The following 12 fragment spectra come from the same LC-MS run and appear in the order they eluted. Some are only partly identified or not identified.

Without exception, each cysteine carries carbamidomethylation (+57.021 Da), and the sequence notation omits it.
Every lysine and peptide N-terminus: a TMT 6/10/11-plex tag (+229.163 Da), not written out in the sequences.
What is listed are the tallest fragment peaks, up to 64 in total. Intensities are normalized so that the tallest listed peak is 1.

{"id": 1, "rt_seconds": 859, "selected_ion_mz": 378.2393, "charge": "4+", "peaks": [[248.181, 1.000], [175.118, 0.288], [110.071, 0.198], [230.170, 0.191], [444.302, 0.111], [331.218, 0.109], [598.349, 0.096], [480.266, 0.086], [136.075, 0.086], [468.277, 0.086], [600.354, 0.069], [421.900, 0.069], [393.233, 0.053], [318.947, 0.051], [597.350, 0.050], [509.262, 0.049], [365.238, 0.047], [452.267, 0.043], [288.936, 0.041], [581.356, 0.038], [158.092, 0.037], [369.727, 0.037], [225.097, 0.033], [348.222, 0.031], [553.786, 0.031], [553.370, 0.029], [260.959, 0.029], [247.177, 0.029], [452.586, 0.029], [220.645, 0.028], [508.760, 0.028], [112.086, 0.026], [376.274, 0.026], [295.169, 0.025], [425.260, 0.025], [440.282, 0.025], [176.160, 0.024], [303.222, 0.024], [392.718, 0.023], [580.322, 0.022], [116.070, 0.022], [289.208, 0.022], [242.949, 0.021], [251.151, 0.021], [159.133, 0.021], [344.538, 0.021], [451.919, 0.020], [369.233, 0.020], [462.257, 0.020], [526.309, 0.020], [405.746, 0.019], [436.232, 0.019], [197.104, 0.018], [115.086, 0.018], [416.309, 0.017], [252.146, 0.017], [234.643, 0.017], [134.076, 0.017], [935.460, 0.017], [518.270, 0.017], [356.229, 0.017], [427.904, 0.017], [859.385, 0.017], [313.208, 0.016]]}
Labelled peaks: nothing assigned
Call: unassigned

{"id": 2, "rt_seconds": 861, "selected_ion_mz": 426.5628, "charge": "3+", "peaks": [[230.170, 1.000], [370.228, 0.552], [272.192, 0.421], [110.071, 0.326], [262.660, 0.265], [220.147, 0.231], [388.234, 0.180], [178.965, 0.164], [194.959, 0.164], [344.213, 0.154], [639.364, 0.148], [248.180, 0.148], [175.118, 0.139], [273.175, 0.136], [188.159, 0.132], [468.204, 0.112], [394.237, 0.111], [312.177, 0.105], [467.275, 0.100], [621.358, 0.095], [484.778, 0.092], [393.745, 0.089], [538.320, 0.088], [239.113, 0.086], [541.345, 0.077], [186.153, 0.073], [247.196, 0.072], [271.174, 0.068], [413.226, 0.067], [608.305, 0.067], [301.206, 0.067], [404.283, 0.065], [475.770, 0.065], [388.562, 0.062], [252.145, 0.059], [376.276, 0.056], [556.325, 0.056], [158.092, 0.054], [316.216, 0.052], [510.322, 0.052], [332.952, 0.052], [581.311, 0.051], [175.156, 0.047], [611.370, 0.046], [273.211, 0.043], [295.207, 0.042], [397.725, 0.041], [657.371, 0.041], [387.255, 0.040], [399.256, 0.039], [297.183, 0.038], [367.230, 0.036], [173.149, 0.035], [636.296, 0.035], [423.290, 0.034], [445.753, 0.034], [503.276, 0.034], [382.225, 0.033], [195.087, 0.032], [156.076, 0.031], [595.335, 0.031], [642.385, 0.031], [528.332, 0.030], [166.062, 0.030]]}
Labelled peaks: nothing assigned
Call: none found

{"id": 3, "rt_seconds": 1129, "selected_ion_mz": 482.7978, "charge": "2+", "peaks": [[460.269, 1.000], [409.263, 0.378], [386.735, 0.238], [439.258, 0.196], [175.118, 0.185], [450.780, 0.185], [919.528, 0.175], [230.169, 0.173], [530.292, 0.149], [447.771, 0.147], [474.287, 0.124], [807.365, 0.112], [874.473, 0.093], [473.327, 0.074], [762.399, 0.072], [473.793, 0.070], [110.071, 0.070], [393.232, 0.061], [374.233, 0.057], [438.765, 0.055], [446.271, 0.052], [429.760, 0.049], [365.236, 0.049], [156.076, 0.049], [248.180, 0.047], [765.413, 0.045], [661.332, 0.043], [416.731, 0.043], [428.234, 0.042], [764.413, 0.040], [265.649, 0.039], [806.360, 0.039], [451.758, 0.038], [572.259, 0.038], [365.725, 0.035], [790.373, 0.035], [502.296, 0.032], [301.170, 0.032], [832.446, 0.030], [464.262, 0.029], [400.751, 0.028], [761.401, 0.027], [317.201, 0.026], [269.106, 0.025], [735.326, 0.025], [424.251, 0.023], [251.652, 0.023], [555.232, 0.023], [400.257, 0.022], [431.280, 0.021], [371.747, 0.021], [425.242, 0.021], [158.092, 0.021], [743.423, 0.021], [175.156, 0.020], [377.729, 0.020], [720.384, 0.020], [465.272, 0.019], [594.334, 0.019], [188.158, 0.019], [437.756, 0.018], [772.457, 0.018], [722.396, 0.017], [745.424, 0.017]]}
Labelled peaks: nothing assigned
Call: unidentified

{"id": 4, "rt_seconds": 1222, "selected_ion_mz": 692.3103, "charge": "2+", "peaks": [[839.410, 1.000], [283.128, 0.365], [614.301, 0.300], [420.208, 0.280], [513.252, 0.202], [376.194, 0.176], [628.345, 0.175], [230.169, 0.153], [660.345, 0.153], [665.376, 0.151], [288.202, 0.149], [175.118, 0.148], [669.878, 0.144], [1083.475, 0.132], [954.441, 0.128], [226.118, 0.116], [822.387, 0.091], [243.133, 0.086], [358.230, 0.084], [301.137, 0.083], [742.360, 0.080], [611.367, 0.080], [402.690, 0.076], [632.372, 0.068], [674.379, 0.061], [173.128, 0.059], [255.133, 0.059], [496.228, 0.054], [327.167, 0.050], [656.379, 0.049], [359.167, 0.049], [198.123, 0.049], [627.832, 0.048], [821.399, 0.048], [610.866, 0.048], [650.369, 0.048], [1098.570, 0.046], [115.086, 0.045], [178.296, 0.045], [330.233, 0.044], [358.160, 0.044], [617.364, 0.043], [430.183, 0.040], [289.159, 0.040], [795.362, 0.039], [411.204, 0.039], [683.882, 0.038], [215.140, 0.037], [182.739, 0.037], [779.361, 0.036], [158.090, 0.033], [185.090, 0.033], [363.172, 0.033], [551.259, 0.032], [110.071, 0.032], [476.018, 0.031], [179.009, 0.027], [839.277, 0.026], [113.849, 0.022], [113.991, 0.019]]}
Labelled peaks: nothing assigned
Call: no confident match

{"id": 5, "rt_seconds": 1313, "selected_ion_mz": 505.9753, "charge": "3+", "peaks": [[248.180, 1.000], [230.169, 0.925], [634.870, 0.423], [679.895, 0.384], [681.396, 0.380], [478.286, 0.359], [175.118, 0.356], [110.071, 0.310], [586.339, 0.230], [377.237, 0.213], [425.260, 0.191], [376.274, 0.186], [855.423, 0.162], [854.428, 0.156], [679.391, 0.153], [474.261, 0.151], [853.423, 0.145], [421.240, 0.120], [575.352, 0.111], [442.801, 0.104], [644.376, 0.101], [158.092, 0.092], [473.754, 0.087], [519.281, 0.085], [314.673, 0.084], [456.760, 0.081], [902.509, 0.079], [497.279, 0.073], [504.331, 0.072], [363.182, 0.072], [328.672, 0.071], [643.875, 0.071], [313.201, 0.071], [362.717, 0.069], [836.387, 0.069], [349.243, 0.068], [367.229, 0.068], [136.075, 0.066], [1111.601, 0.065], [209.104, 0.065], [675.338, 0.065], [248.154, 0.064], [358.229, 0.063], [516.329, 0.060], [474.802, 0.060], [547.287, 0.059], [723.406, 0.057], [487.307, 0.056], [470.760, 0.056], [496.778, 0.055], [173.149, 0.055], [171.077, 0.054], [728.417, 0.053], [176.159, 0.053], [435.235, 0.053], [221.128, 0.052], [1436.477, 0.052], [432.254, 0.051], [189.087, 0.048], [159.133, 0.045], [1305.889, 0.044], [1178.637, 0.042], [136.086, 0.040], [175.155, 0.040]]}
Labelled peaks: nothing assigned
Call: unknown

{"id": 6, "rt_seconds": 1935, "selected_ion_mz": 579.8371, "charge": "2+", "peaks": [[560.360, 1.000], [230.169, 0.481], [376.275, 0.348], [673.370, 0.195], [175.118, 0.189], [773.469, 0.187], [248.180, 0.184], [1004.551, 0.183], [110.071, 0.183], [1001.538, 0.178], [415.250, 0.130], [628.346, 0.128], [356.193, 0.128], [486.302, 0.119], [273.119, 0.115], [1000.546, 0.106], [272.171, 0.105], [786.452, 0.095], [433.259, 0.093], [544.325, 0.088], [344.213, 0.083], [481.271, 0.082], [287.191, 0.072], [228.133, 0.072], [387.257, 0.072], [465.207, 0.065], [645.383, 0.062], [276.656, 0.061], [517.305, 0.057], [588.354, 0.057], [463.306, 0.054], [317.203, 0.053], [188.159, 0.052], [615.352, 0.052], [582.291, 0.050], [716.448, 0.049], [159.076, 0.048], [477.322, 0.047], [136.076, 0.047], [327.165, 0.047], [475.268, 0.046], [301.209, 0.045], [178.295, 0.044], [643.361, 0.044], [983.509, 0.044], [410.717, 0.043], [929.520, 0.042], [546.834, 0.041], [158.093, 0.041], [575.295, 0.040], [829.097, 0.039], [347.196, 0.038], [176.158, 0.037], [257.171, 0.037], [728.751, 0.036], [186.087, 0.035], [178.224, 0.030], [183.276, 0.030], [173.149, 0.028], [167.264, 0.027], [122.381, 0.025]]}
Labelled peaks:
ion	m/z
y1+ +R	175.118
y2+ +P	272.171
y4+ +LT	486.302
b1+ +G	287.191
b3+ +ST	475.268
b5+ +PT	673.370
b6+ +L	786.452
y1-NH3+	158.093
y3-NH3+	356.193
cleaved tag	230.169
Call: GSTPTLTPR (likely, 75%)

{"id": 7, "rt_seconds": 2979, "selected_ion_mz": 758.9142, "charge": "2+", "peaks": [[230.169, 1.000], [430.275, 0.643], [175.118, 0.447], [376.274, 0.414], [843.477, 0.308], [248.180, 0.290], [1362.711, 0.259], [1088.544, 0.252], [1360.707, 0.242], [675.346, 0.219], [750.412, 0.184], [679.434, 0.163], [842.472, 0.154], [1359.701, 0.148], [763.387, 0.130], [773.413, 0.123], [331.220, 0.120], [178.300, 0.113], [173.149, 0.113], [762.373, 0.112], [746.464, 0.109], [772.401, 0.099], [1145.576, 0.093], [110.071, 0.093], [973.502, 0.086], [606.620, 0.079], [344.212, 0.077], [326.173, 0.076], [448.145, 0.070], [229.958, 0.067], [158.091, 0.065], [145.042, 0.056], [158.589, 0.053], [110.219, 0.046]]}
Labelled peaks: nothing assigned
Call: not identified

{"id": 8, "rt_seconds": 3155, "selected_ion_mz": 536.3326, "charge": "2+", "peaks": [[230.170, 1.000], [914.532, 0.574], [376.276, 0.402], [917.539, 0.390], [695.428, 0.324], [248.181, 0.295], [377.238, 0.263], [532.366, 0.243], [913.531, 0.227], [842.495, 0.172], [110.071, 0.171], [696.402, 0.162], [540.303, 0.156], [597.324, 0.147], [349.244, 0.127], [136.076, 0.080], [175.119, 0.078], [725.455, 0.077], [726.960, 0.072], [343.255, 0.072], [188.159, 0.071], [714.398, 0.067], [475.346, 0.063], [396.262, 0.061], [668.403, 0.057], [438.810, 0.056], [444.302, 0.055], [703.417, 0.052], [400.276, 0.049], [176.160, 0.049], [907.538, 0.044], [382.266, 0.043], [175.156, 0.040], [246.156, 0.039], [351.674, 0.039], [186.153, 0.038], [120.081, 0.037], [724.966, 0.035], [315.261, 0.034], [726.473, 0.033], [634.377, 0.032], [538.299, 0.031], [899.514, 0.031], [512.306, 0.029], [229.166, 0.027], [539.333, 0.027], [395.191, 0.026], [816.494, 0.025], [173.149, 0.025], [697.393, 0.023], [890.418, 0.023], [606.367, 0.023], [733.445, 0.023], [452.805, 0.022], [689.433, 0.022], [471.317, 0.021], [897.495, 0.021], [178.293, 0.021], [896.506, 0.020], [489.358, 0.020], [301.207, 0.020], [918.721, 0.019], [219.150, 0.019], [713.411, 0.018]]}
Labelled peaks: nothing assigned
Call: none found

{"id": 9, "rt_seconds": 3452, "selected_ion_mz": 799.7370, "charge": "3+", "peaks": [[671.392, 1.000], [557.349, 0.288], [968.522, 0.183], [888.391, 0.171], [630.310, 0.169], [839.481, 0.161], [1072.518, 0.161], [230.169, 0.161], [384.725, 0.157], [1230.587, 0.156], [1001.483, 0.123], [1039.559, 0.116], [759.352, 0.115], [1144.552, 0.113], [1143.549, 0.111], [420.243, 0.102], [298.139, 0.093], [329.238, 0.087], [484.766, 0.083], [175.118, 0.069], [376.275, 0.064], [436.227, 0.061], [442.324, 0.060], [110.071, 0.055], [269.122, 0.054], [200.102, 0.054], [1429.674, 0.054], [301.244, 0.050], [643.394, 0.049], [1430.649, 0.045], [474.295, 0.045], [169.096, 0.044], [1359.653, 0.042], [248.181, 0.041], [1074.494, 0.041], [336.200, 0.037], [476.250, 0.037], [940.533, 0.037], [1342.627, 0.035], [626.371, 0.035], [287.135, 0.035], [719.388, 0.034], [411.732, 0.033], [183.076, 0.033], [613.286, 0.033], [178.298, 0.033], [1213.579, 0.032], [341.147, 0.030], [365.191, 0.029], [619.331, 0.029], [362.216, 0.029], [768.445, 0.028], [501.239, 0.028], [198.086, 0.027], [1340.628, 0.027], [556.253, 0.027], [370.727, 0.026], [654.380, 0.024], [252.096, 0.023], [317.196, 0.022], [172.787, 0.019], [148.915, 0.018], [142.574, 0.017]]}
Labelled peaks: nothing assigned
Call: not identified

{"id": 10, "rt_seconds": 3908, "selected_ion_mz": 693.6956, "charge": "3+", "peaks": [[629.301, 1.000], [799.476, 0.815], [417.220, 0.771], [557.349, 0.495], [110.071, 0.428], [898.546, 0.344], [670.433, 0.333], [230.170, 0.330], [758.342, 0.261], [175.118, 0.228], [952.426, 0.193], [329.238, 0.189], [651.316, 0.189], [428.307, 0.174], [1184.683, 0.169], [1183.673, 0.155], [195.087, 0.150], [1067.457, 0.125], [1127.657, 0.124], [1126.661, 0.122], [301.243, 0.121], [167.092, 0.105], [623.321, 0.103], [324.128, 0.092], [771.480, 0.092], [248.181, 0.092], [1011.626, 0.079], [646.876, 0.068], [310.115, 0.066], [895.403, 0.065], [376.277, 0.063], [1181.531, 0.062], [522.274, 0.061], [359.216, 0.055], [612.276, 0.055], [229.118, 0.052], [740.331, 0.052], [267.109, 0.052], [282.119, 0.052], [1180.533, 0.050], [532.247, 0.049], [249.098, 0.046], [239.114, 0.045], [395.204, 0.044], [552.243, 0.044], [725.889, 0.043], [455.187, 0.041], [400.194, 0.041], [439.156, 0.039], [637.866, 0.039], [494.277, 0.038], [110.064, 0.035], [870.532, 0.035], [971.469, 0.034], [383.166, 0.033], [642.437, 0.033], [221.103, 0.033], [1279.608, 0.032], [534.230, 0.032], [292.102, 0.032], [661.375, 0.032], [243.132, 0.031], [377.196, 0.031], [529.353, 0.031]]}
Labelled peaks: nothing assigned
Call: no confident match

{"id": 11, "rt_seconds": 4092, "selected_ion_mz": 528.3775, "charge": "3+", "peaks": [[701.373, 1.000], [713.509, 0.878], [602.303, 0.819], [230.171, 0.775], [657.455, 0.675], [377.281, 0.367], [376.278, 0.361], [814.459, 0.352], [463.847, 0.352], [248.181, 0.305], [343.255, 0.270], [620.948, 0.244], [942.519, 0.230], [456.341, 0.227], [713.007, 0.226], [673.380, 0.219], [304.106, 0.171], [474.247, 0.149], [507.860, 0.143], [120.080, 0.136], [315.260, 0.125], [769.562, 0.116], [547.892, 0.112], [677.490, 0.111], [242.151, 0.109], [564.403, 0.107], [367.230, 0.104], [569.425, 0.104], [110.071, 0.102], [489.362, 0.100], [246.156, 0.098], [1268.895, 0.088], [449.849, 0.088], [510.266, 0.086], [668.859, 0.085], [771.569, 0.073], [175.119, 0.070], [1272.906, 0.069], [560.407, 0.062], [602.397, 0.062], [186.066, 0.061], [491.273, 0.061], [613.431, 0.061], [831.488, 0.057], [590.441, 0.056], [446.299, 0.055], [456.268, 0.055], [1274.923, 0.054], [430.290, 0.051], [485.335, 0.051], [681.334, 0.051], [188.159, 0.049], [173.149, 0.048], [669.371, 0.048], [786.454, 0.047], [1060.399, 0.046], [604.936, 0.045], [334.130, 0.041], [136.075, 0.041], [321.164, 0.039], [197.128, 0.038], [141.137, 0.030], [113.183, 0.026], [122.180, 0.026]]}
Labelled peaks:
ion	m/z
y1+ +K	376.278
y2+ +I	489.362
y4+ +PA	657.455
y5++ +K	507.860
y6++ +L	564.403
y7++ +I	620.948
b1+ +L	343.255
b2+ +I	456.341
b3+ +L	569.425
b4++ +K	463.847
b6++ +PA	547.892
a1+	315.260
cleaved tag	230.171
Call: LILKPAIK (probable, 95%)
Theoretical neutral mass: 1582.1154 Da
Explained intensity: 33%
Taxon: Mus musculus

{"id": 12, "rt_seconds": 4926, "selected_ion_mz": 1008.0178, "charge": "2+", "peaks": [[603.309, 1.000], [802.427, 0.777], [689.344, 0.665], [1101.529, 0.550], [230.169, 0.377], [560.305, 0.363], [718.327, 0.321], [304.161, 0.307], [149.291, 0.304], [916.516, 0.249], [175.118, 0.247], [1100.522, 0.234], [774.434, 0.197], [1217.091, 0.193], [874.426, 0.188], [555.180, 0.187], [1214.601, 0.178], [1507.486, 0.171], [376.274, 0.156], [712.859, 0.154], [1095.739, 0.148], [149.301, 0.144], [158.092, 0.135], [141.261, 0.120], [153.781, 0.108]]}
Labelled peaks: nothing assigned
Call: unassigned

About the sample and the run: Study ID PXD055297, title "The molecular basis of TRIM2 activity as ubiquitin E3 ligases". Organisms in this study: Homo sapiens and Mus musculus. Conditions of this sample: method: TMT isobaric labelling, high pH reversed-phase fractionation, nanoLC-MS/MS DDA; fraction: fraction 7. Proteins were subjected to digestion with trypsin. How were the ions fragmented? By HCD.